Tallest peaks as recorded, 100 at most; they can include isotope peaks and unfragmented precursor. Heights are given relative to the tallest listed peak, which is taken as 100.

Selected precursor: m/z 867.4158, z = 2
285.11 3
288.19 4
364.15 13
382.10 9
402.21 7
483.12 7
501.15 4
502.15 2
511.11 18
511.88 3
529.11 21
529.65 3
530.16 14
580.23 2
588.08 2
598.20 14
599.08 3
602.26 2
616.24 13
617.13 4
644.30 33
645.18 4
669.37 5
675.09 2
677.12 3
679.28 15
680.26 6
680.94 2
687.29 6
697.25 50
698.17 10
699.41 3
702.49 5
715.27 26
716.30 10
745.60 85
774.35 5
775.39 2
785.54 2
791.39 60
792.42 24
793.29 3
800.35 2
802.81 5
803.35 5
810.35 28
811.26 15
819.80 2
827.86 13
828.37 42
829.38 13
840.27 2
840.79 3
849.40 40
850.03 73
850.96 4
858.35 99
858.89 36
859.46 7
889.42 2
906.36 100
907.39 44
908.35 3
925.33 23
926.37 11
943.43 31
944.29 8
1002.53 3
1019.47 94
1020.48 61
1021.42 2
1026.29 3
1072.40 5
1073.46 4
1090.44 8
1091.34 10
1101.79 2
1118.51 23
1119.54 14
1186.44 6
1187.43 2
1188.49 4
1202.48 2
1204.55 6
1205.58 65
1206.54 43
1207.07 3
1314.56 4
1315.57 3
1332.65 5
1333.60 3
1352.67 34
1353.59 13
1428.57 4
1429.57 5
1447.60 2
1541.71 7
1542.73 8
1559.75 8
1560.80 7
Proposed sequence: EDHFSVIDFNQNIR (99%)
Modified residues: none
Molecular formula: C76H112N22O25
Calculated mass: 1732.8169 Da
Precursor mass error: +0.1 ppm
Share of listed intensity explained: 81%
Cleavages seen: 13 of 13
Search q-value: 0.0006
Species: Homo sapiens
Order not fixed by the main ion series: none
Labelled peaks: 288.19 (y2) | 402.21 (y3) | 644.30 (y5) | 791.39 (y6) | 906.36 (y7) | 1019.47 (y8) | 1118.51 (y9) | 1205.58 (y10) | 1352.67 (y11) | 745.60 (y12++) | 802.81 (y13++) | 382.10 (b3) | 529.11 (b4) | 616.24 (b5) | 715.27 (b6) | 828.37 (b7) | 943.43 (b8) | 1090.44 (b9) | 1204.55 (b10) | 1332.65 (b11) | 1559.75 (b13) | 774.35 (y6-NH3) | 889.42 (y7-NH3) | 1002.53 (y8-NH3) | 1188.49 (y10-NH3) | 364.15 (b3-H2O) | 511.11 (b4-H2O) | 598.20 (b5-H2O) | 697.25 (b6-H2O) | 810.35 (b7-H2O) | 925.33 (b8-H2O) | 1072.40 (b9-H2O) | 1186.44 (b10-H2O) | 1314.56 (b11-H2O) | 1428.57 (b12-H2O) | 1429.57 (b12-NH3) | 1541.71 (b13-H2O) | 1542.73 (b13-NH3) | 501.15 (a4) | 687.29 (a6) | 858.35 (parent-H2O++) | 599.08 (b5-H2O 13C) | 617.13 (b5 13C) | 645.18 (y5 13C) | 698.17 (b6-H2O 13C) | 716.30 (b6 13C) | 775.39 (y6-NH3 13C) | 792.42 (y6 13C) | 811.26 (b7-H2O 13C) | 829.38 (b7 13C) | 907.39 (y7 13C) | 926.37 (b8-H2O 13C) | 944.29 (b8 13C) | 1020.48 (y8 13C) | 1073.46 (b9-H2O 13C) | 1119.54 (y9 13C) | 1206.54 (y10 13C) | 1333.60 (b11 13C) | 1353.59 (y11 13C) | 1560.80 (b13 13C)

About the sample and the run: The analysed material came from Homo sapiens. Sample details: material: blood serum; extract: monomeric IgA1 fraction. Enzyme: trypsin. Recorded on LTQ Orbitrap Velos. Fragment tolerance: 0.5 m/z.